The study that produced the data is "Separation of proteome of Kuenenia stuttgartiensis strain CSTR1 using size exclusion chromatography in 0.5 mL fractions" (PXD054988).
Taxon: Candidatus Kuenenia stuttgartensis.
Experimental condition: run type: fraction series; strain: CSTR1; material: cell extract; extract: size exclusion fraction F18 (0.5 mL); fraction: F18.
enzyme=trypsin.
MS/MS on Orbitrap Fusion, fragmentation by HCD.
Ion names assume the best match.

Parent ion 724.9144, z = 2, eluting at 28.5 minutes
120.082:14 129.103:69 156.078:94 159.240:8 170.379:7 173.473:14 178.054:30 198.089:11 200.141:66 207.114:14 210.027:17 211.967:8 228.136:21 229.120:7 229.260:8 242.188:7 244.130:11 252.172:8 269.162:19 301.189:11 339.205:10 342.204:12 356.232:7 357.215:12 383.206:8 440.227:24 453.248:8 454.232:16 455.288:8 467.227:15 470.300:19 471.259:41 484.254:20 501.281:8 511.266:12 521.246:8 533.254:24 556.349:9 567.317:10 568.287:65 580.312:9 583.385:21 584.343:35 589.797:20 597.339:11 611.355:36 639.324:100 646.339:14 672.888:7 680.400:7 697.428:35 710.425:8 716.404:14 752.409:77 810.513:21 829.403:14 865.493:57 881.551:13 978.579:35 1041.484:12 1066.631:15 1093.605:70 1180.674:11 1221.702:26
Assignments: y1 156.078, y2 269.162, y3 383.206, y4 440.227, y5 511.266, y6 568.287, y7 639.324, y8 752.409, y9 865.493, y10 978.579, y11 1093.605, y12 1221.702, y12++ 611.355, b2 228.136, b3 356.232, b4 471.259, b5 584.343, b6 697.428, b7 810.513, b8 881.551, b11 1066.631, b12 1180.674, b3-NH3 339.205, b4-H2O 453.248, b4-NH3 454.232, b5-NH3 567.317, b6-NH3 680.400, a2 200.141, a5 556.349, precursor-NH3++ 716.404, internal DL 229.120, internal LK 242.188, internal KD 244.130, internal DLL 342.204, internal LKD 357.215, internal DLLI 455.288, internal LKDL 470.300
ID: NLKDLLIAGAGNIH, probability 99%
Modified residues: none
Precursor mass error: -0.3 ppm
Bonds covered: 12 of 13
From protein: Histidinol-phosphate aminotransferase (hisC, A0A2C9CC12)
Residues: 342-355
Measured neutral mass: 1447.814 Da